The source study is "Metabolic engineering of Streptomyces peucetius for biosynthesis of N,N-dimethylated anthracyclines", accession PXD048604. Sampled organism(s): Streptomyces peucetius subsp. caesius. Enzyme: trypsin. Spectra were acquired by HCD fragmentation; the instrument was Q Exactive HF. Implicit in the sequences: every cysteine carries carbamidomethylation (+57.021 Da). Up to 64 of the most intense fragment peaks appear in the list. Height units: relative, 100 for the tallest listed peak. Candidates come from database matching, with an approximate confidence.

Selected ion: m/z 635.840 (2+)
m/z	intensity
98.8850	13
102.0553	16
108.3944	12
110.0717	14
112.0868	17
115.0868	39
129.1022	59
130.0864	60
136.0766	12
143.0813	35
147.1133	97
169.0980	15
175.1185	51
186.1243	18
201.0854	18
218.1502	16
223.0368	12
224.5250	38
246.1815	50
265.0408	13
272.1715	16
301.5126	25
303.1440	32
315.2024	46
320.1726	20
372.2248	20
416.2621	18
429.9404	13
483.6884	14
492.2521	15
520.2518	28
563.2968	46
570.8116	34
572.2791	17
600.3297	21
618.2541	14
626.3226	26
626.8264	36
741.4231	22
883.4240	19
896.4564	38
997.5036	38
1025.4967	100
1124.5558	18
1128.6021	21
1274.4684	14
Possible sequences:
  AAGSERPLNEVK, 99%
Explained intensity: 50%
Fragment annotation: 102.0553 [Imm-E], 112.0868 [Imm-R-NH3], 115.0868 [a(2)], 129.1022 [y(1)-H2O], 130.0864 [y(1)-NH3], 143.0813 [b(2)], 147.1133 [y(1)], 246.1815 [y(2)], 572.2791 [b(6)], 600.3297 [y(11)++], 626.8264 [prec-H2O++], 896.4564 [b(9)], 997.5036 [a(10)], 1025.4967 [b(10)], 1124.5558 [b(11)], 1128.6021 [y(10)]